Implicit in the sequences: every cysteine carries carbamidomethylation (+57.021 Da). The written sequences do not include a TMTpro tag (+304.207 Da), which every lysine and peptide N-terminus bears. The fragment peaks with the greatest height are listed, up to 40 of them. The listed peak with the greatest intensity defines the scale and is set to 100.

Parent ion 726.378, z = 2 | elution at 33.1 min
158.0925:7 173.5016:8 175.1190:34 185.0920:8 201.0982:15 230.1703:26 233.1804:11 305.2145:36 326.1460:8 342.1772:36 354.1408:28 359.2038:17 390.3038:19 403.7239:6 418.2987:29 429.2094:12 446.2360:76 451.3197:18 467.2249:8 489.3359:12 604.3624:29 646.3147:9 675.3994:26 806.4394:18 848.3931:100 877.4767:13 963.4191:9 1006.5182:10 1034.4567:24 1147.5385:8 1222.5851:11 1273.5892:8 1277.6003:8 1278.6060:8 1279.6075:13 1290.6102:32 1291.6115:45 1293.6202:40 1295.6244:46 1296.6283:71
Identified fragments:
175.12 → y1
359.20 → y3
446.24 → y4
646.31 → y6
848.39 → y8
963.42 → y9
1034.46 → y10
418.30 → b1
489.34 → b2
604.36 → b3
675.40 → b4
806.44 → b5
877.48 → b6
1006.52 → b7
158.09 → y1-NH3
342.18 → y3-NH3
429.21 → y4-NH3
390.30 → a1
185.09 → int SP
305.21 → tag ion
Peptide matches:
- LADAMAESPSR (confidence 99%)
Chemical formula: C54[13C]7H103N15[15N]2O21S; Neutral mass: 1450.741 Da; Order taken from the database: P9-S10

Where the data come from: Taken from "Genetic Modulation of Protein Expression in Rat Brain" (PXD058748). Taxonomy: Rattus norvegicus. The proteins were cleaved with trypsin. The spectra come from Orbitrap Fusion, and fragmentation was by HCD.